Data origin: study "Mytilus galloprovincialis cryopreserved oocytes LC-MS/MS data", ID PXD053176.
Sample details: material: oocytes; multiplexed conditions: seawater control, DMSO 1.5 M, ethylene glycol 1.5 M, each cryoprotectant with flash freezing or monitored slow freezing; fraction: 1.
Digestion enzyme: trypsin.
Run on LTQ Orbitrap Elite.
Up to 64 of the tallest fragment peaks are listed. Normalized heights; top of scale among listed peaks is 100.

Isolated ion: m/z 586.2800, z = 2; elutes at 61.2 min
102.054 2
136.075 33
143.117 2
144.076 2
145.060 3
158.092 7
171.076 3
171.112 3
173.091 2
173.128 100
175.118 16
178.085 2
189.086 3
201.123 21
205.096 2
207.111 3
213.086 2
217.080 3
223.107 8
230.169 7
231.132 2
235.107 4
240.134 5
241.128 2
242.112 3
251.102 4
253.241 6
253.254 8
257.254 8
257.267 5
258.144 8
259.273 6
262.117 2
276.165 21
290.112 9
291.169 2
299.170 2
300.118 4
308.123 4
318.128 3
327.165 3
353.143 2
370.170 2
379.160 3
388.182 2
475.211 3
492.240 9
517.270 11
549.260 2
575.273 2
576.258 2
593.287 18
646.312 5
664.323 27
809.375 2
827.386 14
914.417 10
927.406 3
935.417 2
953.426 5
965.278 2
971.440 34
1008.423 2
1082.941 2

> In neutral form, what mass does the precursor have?
1170.545 Da; that is (m/z − 1.00728) times 2.

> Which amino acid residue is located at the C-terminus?
Residue: arginine (R).

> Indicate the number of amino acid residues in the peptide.
Its length is 11 residues.

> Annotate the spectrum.
175.118 = y(1); 276.165 = y(2); 492.240 = y(4); 593.287 = y(5); 664.323 = y(6); 827.386 = y(7); 914.417 = y(8); 971.440 = y(9); 201.123 = b(2); 258.144 = b(3); 158.092 = y(1)-NH3; 388.182 = y(3)-NH3; 475.211 = y(4)-NH3; 575.273 = y(5)-H2O; 576.258 = y(5)-NH3; 646.312 = y(6)-H2O; 809.375 = y(7)-H2O; 953.426 = y(9)-H2O; 240.134 = b(3)-H2O; 327.165 = b(4)-H2O; 173.128 = a(2); 143.117 = int(LG-CO); 145.060 = int(GS); 171.076 = int(TS-H2O); 171.112 = int(LG); 173.091 = int(AT); 189.086 = int(TS); 207.111 = int(YA-CO); 217.080 = int(SE); 223.107 = int(SY-CO); 235.107 = int(YA); 251.102 = int(SY); 290.112 = int(GSY-H2O); 300.118 = int(TSE-H2O); 308.123 = int(GSY); 318.128 = int(TSE); 379.160 = int(GSYA); 102.054 = imm E; 136.075 = imm Y

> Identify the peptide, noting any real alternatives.
  SLGSYATSETR: firm

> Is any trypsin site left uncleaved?
None.

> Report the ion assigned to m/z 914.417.
m/z: 914.417 | Ion: y(8) | Description: the last 8 residues (SYATSETR), charge 1+